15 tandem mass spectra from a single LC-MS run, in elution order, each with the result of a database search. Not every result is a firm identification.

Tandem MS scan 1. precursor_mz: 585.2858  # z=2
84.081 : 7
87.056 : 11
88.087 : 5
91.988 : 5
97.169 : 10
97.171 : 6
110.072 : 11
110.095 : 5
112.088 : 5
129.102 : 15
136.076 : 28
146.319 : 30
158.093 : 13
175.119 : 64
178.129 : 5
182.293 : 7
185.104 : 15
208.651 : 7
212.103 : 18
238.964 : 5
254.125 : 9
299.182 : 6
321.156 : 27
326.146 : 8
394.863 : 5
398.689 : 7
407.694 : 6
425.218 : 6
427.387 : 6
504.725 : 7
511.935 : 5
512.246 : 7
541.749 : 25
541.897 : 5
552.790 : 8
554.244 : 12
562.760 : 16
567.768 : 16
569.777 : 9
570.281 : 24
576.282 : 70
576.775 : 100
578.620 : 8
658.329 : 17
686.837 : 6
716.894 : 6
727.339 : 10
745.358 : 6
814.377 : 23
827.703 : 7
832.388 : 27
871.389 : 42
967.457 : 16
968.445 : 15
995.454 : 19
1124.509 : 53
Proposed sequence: no peptide assigned

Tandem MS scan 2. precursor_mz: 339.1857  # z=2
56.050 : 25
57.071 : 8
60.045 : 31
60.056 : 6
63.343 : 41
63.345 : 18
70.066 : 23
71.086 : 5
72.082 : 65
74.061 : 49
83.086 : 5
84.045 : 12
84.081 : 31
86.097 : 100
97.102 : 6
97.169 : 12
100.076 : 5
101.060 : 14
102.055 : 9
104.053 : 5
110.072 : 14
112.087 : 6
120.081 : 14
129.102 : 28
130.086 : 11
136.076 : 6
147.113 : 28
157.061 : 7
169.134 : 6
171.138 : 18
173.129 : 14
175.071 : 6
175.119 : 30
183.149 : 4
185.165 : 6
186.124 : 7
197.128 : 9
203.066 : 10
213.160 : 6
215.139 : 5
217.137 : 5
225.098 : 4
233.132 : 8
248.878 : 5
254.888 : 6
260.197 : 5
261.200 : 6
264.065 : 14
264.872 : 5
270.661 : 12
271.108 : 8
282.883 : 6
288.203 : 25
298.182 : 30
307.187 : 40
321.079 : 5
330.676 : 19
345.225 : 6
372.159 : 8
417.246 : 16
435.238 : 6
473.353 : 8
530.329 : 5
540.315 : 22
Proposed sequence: unknown

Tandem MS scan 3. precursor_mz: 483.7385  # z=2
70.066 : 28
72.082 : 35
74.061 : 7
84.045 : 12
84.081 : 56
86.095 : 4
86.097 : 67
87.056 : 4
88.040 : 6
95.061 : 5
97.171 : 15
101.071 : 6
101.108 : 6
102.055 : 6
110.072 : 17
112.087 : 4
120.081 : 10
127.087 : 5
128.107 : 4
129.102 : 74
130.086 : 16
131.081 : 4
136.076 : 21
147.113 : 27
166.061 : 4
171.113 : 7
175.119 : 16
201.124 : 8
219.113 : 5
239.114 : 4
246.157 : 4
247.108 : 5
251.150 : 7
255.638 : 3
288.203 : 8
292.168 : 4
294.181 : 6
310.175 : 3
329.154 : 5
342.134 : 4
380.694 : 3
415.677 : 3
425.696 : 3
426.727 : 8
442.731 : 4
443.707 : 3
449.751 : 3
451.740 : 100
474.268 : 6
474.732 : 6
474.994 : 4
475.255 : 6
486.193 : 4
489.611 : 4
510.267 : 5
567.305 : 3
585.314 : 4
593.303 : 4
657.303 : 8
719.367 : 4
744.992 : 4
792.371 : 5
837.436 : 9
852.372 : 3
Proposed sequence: no reliable match

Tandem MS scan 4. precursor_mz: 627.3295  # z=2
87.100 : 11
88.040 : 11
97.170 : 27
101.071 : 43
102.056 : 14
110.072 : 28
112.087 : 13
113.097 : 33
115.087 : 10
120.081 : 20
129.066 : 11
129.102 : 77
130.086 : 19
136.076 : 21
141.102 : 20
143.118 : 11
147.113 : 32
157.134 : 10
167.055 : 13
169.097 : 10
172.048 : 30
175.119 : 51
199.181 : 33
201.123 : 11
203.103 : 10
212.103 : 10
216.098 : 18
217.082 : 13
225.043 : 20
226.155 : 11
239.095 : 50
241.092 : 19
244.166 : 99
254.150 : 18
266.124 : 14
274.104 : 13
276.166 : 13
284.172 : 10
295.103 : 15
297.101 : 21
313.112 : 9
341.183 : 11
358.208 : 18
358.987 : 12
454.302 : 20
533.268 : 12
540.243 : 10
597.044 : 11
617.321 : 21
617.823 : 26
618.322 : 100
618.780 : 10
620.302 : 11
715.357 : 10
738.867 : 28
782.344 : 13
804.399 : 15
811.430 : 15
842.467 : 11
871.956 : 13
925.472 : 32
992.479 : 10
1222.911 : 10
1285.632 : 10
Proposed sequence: QSINNENPLPK - 0.95
Molecular formula: C53H88N16O19
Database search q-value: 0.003
Protein match: CCR4-NOT transcription complex subunit 4 (Cnot4, M9PB92)
Protein's organism: Drosophila melanogaster
Fragment matches:
618.322	parent-H2O++
244.166	y2
129.102	y1-H2O
101.071	a1
925.472	y8
147.113	y1
454.302	y4
130.086	y1-NH3
216.098	b2
811.430	y7
102.056	imm(E)
782.344	b7-H2O
276.166	y5-NH3++
226.155	y2-H2O
992.479	b9-H2O
540.243	b5-NH3

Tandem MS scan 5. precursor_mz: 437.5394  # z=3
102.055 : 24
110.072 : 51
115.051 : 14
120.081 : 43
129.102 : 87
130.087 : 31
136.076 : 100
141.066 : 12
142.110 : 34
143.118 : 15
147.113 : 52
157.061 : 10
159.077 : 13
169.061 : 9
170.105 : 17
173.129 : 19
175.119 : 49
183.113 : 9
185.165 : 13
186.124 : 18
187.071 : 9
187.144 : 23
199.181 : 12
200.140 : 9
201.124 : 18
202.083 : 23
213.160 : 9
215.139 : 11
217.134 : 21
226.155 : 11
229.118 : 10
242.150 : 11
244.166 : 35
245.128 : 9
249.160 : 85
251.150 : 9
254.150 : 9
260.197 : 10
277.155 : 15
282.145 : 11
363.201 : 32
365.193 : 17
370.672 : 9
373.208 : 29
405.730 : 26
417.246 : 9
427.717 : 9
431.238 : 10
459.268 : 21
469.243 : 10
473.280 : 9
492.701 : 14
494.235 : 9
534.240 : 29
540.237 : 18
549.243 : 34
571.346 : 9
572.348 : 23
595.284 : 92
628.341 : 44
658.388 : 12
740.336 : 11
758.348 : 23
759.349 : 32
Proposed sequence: unassigned

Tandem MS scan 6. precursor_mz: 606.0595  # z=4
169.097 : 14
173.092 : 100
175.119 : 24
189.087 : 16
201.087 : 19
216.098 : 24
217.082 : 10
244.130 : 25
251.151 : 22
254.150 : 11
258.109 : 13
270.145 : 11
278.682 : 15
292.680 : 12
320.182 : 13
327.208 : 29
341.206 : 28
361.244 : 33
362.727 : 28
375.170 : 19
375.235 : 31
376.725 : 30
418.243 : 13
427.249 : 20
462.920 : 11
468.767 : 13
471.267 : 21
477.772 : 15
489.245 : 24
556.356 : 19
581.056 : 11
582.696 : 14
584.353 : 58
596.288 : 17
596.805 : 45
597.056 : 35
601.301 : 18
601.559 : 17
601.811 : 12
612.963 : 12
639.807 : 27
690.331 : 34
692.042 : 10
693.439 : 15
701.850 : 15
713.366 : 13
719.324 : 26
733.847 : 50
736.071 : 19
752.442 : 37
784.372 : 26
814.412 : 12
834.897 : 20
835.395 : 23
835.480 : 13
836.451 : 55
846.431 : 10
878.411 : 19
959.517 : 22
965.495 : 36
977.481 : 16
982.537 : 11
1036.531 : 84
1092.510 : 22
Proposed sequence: no reliable match
A peptide near this m/z would explain some peaks: TAAENDFVTLK (2+), giving b2 173.092, b3 244.130, y3 361.244, y7 836.451, y8 965.495, y9 1036.531

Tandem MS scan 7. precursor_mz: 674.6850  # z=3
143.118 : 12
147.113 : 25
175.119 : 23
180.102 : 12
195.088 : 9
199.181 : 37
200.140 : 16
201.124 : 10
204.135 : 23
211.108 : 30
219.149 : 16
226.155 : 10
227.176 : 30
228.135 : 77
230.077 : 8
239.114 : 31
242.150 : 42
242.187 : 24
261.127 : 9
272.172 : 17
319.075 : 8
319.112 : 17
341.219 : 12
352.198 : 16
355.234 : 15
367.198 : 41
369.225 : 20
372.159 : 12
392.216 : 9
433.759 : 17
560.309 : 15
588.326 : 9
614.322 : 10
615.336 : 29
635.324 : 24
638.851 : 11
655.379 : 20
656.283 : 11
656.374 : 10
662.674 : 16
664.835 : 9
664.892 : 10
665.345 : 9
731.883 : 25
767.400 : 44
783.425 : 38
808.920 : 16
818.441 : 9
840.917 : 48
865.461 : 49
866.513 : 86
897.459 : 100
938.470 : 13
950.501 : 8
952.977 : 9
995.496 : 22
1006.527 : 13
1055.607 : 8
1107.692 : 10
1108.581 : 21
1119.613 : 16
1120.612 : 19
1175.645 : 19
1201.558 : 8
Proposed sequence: unassigned

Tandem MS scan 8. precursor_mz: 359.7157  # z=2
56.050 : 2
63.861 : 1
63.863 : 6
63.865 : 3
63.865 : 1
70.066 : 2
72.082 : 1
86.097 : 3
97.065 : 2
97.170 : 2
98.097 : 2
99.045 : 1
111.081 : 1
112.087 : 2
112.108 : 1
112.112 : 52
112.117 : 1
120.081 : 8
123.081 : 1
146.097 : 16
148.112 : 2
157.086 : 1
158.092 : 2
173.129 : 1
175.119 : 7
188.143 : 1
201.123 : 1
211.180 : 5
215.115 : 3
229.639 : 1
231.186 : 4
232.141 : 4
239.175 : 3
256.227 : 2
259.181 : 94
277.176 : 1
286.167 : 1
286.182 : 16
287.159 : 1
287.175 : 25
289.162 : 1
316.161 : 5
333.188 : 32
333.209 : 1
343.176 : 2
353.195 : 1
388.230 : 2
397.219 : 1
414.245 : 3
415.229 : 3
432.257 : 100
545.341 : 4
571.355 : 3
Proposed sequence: not identified

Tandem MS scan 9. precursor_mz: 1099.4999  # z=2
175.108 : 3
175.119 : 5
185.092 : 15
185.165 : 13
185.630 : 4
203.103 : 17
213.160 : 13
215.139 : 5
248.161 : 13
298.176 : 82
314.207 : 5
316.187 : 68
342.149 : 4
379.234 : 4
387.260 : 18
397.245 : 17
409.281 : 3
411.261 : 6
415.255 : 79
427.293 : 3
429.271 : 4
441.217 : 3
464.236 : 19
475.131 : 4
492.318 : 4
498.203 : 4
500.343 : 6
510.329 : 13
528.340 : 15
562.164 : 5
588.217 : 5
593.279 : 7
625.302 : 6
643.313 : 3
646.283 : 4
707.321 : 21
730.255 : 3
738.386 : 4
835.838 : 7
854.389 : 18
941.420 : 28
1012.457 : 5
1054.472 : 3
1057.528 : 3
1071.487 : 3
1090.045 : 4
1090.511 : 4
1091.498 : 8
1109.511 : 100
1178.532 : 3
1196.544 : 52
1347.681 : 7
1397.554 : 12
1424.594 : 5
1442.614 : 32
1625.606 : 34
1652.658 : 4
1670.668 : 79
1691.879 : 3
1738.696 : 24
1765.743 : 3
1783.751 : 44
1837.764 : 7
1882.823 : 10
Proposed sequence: no confident match

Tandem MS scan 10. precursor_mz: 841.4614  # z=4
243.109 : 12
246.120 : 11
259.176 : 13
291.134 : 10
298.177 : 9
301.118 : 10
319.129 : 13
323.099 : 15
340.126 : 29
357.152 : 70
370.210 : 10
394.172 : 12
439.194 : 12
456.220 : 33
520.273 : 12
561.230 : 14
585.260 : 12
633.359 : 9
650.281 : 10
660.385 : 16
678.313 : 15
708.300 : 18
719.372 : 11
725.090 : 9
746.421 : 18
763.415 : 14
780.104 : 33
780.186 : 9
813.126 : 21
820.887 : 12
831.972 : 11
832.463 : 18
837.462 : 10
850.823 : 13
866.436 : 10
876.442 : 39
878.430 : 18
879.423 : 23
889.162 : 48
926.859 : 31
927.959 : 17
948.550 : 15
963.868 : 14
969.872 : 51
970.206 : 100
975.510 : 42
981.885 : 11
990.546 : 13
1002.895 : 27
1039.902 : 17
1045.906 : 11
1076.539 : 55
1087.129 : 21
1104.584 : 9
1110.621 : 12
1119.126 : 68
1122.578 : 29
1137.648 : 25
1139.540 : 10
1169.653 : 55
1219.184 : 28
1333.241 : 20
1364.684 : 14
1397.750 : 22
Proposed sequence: NNQVEIDLVTPEGLRPLKEININGTIAVM[Oxidation]R - 0.90
Molecular formula: C145H248N42O47S
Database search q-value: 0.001
Protein match: DNA damage-binding protein 1 (pic, Q9XYZ5)
Protein's organism: Drosophila melanogaster
Fragment matches:
970.206	y26+++ iso1
357.152	b3
1119.126	y20++
1169.653	y21++
969.872	y26+++
889.162	y24+++
780.104	y21+++
456.220	b4
926.859	y25+++
340.126	b3-NH3
1219.184	y22++
1002.895	y27+++
1137.648	y21-CH4SO++
1087.129	y20-CH4SO++
813.126	y22+++
1333.241	y24++
746.421	y20+++
763.415	y7
990.546	y9
850.823	y23+++
1110.621	y20-NH3++
243.109	int NQ
439.194	b4-NH3
585.260	b5
298.177	int VTP
1104.584	y10

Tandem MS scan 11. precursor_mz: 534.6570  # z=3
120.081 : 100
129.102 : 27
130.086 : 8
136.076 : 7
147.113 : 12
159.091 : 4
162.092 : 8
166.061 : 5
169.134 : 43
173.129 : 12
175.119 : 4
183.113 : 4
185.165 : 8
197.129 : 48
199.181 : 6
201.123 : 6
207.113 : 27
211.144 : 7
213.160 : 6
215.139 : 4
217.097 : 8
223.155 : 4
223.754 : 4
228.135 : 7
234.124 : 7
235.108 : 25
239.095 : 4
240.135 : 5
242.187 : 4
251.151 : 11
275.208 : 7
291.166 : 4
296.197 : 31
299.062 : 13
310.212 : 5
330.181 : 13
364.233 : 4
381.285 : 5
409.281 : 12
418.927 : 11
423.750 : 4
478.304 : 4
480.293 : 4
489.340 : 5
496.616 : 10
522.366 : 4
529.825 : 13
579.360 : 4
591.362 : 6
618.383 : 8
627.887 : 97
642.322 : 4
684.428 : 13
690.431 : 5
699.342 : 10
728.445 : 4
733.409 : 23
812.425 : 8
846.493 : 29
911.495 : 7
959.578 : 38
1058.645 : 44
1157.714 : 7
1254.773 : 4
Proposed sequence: unknown

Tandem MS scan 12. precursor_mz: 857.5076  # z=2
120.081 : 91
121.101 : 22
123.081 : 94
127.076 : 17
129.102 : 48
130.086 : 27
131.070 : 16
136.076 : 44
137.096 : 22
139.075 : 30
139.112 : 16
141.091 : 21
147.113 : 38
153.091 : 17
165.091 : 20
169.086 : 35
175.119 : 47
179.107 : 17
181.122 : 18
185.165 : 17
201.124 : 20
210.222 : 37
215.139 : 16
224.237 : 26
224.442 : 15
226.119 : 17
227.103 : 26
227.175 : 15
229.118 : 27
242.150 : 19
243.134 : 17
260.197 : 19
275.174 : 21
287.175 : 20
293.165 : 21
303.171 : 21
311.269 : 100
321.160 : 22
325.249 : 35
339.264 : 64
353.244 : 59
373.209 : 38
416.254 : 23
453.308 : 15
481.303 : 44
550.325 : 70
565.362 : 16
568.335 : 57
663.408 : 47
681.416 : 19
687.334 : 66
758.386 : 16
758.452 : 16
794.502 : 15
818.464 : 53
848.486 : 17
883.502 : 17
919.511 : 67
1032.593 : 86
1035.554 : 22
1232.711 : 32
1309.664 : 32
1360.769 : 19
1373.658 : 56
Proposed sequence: none found

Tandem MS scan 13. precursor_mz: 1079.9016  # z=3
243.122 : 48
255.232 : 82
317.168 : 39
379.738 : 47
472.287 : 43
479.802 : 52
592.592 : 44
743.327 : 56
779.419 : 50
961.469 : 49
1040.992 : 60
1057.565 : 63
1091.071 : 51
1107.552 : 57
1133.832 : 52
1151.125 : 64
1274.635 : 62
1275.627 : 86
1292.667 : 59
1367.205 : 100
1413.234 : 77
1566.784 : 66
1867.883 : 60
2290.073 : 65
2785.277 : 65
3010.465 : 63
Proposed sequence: no reliable match

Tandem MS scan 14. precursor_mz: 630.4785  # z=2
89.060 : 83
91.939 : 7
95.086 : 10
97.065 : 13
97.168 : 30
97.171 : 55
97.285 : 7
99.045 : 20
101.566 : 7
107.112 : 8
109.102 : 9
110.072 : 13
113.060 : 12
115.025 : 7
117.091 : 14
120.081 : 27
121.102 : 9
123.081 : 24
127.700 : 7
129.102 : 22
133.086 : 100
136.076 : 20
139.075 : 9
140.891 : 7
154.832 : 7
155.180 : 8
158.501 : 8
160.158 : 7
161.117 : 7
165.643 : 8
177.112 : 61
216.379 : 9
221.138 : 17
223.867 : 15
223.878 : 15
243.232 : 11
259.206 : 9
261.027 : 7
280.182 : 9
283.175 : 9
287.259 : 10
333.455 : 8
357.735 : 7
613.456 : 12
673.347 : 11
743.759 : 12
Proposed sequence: unknown

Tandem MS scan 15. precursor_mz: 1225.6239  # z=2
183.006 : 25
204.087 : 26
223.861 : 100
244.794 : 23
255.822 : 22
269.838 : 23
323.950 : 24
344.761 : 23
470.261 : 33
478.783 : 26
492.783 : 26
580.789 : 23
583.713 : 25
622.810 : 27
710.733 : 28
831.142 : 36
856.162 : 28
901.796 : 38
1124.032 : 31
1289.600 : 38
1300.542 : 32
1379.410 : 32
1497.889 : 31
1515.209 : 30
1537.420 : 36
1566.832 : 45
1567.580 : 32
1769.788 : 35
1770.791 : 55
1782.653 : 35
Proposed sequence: not identified

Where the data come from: The sample under study is from Drosophila melanogaster. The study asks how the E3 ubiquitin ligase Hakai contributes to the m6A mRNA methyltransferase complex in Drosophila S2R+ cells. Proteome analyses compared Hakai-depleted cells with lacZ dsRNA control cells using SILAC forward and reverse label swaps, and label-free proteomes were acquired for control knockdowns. Recorded for this sample: strain: S2R+; material: cells; genotype: control knockdown (lacZ dsRNA). Peptides were produced with trypsin as the protease. Fragmentation was carried out by HCD, with Q Exactive Plus as the instrument.